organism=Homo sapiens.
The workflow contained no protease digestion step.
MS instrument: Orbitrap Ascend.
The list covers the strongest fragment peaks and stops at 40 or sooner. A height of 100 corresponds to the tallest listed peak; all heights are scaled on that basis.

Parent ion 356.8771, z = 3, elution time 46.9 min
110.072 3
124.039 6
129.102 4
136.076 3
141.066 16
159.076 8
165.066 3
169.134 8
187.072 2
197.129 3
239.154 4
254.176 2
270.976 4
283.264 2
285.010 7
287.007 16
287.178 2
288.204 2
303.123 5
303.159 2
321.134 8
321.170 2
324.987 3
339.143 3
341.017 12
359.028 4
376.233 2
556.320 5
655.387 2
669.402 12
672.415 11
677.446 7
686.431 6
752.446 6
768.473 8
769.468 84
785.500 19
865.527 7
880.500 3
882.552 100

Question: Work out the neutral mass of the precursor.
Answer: 1067.609 Da [(m/z − 1.00728) × 3].

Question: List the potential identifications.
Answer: GEPVIRERL
Conf.: very strong, 99%

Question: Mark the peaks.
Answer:
288.204	y2
287.178	y4^2
686.431	y5
785.500	y6
882.552	y7
187.072	b2
556.320	y4-NH3
669.402	y5-NH3
768.473	y6-NH3
865.527	y7-NH3
159.076	a2
169.134	internal-PV-CO
197.129	internal-PV

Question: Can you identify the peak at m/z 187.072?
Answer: m/z 187.072 corresponds to b2, i.e. the first 2 residues (GE), charge 1+.